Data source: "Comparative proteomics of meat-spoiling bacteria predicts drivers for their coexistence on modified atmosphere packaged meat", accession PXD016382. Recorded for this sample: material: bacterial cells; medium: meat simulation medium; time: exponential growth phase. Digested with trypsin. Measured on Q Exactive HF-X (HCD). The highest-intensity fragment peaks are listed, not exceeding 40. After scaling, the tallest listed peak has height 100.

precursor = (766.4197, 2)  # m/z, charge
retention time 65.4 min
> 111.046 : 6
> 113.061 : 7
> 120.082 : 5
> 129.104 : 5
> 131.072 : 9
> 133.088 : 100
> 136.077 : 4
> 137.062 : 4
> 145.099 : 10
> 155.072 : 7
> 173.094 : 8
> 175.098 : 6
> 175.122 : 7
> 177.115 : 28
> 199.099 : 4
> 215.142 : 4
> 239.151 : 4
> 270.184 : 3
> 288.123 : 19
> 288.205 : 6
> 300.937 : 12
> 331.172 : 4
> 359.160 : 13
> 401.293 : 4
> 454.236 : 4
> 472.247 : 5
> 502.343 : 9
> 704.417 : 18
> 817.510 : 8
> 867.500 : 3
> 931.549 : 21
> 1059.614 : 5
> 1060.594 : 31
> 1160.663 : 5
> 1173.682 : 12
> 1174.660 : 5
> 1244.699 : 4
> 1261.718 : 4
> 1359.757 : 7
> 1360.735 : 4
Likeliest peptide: TADALENIW(ox)TIIR - fairly high, 90%
Molecular formula: C68H110N18O22 | Intensity explained: 44% | Observed mass: 1530.825 Da | Residues whose order the peaks leave open: T1-A2
Ions assigned:
m/z 1060.594: y8
m/z 931.549: y7
m/z 288.123: b3
m/z 704.417: y5
m/z 359.160: b4
m/z 1173.682: y9
m/z 145.099: a2
m/z 502.343: y4
m/z 173.094: b2
m/z 817.510: y6
m/z 175.122: y1
m/z 1359.757: y11
m/z 288.205: y2
m/z 472.247: b5
m/z 215.142: int. TI
m/z 401.293: y3
m/z 454.236: b5-H2O